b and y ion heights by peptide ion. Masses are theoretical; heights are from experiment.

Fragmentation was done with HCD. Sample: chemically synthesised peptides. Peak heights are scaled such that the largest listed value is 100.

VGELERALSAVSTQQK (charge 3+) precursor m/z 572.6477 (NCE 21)
mz=147.113 int=2 "y1" | mz=157.097 int=14 "b2" | mz=286.140 int=12 "b3" | mz=296.158 int=5 "y5^2" | mz=345.693 int=14 "y6^2" | mz=378.206 int=7 "b7^2"
mz=381.211 int=4 "y7^2" | mz=399.224 int=2 "b4" | mz=424.727 int=14 "y8^2" | mz=434.748 int=32 "b8^2" | mz=478.264 int=18 "b9^2" | mz=504.278 int=20 "y4"
mz=513.783 int=36 "b10^2" | mz=563.317 int=30 "b11^2" | mz=591.310 int=100 "y5" | mz=594.838 int=5 "y11^2" | mz=606.833 int=11 "b12^2" | mz=659.360 int=25 "y12^2"
mz=684.367 int=2 "b6" | mz=690.378 int=36 "y6" | mz=715.902 int=32 "y13^2" | mz=755.405 int=12 "b7" | mz=761.415 int=21 "y7" | mz=780.423 int=38 "y14^2"
mz=785.415 int=2 "b15^2" | mz=808.934 int=71 "y15^2" | mz=848.447 int=46 "y8" | mz=868.489 int=14 "b8" | mz=955.521 int=9 "b9" | mz=1026.558 int=29 "b10"

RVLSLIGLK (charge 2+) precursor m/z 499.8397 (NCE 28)
mz=147.113 int=54 "y1" | mz=260.197 int=15 "y2" | mz=317.218 int=38 "y3" | mz=370.245 int=8 "b7^2" | mz=430.302 int=8 "y4" | mz=569.377 int=31 "b5"
mz=682.461 int=38 "b6" | mz=739.482 int=100 "b7" | mz=852.567 int=77 "b8"

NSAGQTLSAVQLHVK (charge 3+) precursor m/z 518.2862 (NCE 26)
mz=147.113 int=11 "y1" | mz=202.082 int=68 "b2" | mz=246.181 int=11 "y2" | mz=273.119 int=19 "b3" | mz=312.695 int=2 "y5^2" | mz=330.141 int=4 "b4"
mz=362.229 int=12 "y6^2" | mz=383.240 int=15 "y3" | mz=397.748 int=7 "y7^2" | mz=441.264 int=27 "y8^2" | mz=458.199 int=4 "b5" | mz=496.324 int=19 "y4"
mz=497.806 int=14 "y9^2" | mz=548.330 int=34 "y10^2" | mz=559.247 int=13 "b6" | mz=612.359 int=9 "y11^2" | mz=624.383 int=40 "y5" | mz=640.870 int=90 "y12^2"
mz=672.331 int=2 "b7" | mz=676.388 int=100 "y13^2" | mz=719.904 int=30 "y14^2" | mz=723.451 int=33 "y6" | mz=794.488 int=33 "y7" | mz=830.400 int=1 "b9"
mz=881.520 int=95 "y8" | mz=994.604 int=18 "y9" | mz=1095.652 int=15 "y10"

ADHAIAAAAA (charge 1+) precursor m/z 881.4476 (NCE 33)
mz=324.130 int=48 "b3" | mz=395.167 int=100 "b4" | mz=508.251 int=48 "b5" | mz=579.289 int=44 "b6" | mz=650.326 int=38 "b7" | mz=695.383 int=2 "y8"
mz=721.363 int=24 "b8" | mz=792.400 int=9 "b9"

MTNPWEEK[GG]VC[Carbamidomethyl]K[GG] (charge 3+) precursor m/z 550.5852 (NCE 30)
mz=233.095 int=33 "b2" | mz=261.156 int=57 "y1" | mz=347.138 int=19 "b3" | mz=421.186 int=78 "y2" | mz=444.191 int=5 "b4" | mz=520.255 int=38 "y3"
mz=603.782 int=5 "y7^2" | mz=652.309 int=100 "y8^2" | mz=709.330 int=21 "y9^2" | mz=759.854 int=7 "y10^2" | mz=762.393 int=21 "y4" | mz=891.435 int=27 "y5"
mz=1020.478 int=22 "y6" | mz=1206.557 int=6 "y7" | mz=1303.610 int=7 "y8"

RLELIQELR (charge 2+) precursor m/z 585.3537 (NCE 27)
mz=175.119 int=25 "y1" | mz=270.192 int=2 "b2" | mz=288.203 int=100 "y2" | mz=377.235 int=2 "b6^2" | mz=399.235 int=9 "b3" | mz=417.246 int=1 "y3"
mz=441.756 int=2 "b7^2" | mz=512.319 int=3 "b4" | mz=545.304 int=2 "y4" | mz=625.403 int=8 "b5" | mz=658.388 int=2 "y5" | mz=753.462 int=5 "b6"
mz=771.472 int=9 "y6" | mz=882.504 int=58 "b7" | mz=900.515 int=4 "y7" | mz=995.588 int=11 "b8" | mz=1013.599 int=8 "y8"